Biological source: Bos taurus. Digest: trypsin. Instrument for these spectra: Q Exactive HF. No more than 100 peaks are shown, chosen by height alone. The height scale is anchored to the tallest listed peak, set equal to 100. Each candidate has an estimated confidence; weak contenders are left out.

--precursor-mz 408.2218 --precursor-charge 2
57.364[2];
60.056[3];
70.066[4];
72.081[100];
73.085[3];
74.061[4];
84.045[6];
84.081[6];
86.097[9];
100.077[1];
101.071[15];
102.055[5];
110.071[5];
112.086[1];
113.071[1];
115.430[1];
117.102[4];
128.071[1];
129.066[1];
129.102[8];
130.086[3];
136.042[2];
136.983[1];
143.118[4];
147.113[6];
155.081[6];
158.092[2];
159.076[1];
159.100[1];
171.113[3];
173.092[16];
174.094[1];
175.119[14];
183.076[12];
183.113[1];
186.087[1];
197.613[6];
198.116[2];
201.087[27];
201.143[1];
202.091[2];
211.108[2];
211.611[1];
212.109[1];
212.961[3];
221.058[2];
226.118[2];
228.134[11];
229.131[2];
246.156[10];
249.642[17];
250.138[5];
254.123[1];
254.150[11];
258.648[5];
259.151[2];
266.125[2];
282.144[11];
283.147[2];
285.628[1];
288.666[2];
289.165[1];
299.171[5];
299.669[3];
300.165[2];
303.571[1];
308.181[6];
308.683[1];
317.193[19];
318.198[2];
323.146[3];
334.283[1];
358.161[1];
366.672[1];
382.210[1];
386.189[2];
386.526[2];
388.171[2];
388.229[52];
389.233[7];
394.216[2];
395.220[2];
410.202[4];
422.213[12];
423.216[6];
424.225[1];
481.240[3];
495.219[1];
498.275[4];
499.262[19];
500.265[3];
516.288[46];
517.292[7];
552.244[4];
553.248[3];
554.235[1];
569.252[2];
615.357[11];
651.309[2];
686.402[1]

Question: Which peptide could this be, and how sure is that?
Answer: EAVQAAAR (high)

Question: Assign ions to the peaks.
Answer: imm. V (72.081); imm. V isotope (73.085); imm. E-18 (84.045); imm. Q (101.071); a1 (102.055); imm. R-17 (112.086); AV-28 internal (143.118); y1-17 (158.092); AV internal (171.113); a2 (173.092); a2 isotope (174.094); y1 (175.119); b2-18 (183.076); b2 (201.087); b2 isotope (202.091); VQ internal (228.134); y2-17 (229.131); y2 (246.156); y5^2+ (258.648); y5^2+ isotope (259.151); b3-18 (282.144); b3-18 isotope (283.147); AVQ internal (299.171); y3-17 (300.165); y6^2+ (308.181); y6^2+ isotope (308.683); y3 (317.193); y3 isotope (318.198); y4 (388.229); y4 isotope (389.233); b4-18 (410.202); b5-18 (481.240); y5-17 (499.262); y5-17 isotope (500.265); y5 (516.288); y5 isotope (517.292); y6 (615.357)